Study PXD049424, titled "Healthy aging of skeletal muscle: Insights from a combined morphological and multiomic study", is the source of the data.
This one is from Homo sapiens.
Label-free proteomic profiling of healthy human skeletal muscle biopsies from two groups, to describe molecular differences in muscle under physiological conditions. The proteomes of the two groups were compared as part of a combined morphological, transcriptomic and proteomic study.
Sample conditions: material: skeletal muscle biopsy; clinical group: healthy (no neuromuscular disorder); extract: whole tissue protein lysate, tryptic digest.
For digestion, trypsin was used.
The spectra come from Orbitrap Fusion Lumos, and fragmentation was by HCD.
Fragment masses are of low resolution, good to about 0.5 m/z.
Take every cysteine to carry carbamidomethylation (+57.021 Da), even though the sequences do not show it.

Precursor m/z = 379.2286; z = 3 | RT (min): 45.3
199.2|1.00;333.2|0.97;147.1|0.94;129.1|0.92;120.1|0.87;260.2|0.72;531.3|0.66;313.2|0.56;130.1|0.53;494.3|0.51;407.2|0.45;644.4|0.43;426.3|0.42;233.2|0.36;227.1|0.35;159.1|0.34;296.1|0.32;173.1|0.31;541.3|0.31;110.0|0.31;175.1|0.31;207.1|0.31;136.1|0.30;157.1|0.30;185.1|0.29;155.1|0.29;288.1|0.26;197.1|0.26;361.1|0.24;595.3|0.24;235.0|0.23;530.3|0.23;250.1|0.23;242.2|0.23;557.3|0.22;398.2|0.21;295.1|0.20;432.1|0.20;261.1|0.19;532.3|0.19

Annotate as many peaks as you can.
y_1 at 147.1, y_2 at 260.2, y_3 at 407.2, y_4 at 494.3, y_5 at 595.3, b_2 at 242.2, b_3 at 313.2, b_3 2+ at 157.1, b_4 at 426.3, b_5 at 541.3, y_1-H2O at 129.1, b_3-H2O at 295.1, imm F at 120.1

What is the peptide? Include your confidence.
KLALDTSFLK (near certain)

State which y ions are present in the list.
y1, y2, y3, y4 and y5.